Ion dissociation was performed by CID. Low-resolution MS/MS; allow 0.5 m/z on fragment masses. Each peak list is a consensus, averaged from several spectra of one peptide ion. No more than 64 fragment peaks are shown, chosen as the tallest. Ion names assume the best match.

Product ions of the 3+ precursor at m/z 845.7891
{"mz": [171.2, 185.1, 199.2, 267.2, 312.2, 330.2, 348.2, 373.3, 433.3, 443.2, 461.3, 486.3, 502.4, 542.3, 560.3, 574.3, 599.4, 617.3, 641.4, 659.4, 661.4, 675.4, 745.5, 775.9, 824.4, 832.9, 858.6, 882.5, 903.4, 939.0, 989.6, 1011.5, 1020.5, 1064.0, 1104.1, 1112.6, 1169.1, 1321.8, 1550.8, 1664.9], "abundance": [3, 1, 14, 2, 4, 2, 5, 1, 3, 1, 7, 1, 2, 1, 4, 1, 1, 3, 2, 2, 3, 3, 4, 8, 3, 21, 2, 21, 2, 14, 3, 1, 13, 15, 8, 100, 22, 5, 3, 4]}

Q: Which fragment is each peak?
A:
mz,ion
171.2,a2+
199.2,b2+
312.2,b3+
330.2,b6++
373.3,y3+
502.4,y4+
617.3,y5+
659.4,b6+
661.4,y11++
745.5,y6+
775.9,y14++
832.9,y15++
858.6,y7+
882.5,y16++
939.0,y17++
989.6,y8+
1020.5,y18++
1064.0,y19++
1112.6,y20++
1169.1,y21++
1321.8,y11+
1550.8,y14+
1664.9,y15+

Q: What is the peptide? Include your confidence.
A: {"VVLPSYLVNGGDGFQMIKDELLK": "confident"}

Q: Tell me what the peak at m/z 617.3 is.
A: Peak m/z 617.3 -> y5+: the last 5 residues (DELLK), charge 1+.

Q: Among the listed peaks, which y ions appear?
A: y3, y4, y5, y6, y7, y8, y11, y14, y15, y16, y17, y18, y19, y20 and y21.